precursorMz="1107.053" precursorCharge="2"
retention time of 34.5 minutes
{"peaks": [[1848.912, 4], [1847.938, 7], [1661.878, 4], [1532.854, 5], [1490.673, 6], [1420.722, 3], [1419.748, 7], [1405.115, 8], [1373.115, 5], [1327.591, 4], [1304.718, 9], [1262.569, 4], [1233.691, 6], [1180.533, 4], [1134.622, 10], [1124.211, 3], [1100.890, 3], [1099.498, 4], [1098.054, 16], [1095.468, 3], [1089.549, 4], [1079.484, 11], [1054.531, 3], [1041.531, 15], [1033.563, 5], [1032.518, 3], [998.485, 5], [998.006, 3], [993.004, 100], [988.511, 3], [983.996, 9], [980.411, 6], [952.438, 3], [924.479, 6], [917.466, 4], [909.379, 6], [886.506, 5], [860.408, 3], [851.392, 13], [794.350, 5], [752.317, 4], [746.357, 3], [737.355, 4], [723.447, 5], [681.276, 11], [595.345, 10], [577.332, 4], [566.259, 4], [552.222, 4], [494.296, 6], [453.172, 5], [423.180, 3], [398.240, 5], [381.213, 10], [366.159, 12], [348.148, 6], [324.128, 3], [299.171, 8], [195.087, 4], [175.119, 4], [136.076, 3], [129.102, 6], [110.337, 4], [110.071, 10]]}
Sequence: MPHGEELDAVTFYKTLYAK
Chance of being right: 99%
Next best: -
Chemical formula: C102H153N23O30S
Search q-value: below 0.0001
From protein: FeS assembly ATPase SufC (Amuc_0487, B2UNV5)
Protein positions: 108-126
Species: Akkermansia muciniphila
Peak identities: 110.071 Imm-H, 129.102 y1-H2O, 136.076 Imm-Y, 195.087 internal HG, 324.128 internal HGE, 348.148 b3-H2O, 366.159 b3, 381.213 y3, 423.180 b4, 453.172 internal HGEE, 494.296 y4, 552.222 b5, 577.332 y5-H2O, 595.345 y5, 681.276 b6, 723.447 y6, 794.350 b7, 851.392 b15-H2O^2, 860.408 b15^2, 886.506 y7, 909.379 b8, 924.479 y16^2, 980.411 b9, 983.996 y17-H2O^2, 993.004 y17^2, 998.485 b17^2, 1032.518 y18-H2O^2, 1033.563 y8, 1041.531 y18^2, 1079.484 b10, 1098.054 precursor-H2O^2, 1134.622 y9, 1180.533 b11, 1233.691 y10, 1304.718 y11, 1327.591 b12, 1419.748 y12, 1490.673 b13, 1532.854 y13, 1661.878 y14, 1847.938 y16

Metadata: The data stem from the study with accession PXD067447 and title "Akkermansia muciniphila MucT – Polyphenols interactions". Origin (species): Akkermansia muciniphila ATCC BAA-835. Recorded for this sample: strain: MucT (ATCC BAA-835); material: cells; medium: basal medium; treatment: vehicle control; time: 21 h. The proteins underwent trypsin digestion. Fragment spectra were generated by HCD and measured on Orbitrap Exploris 480.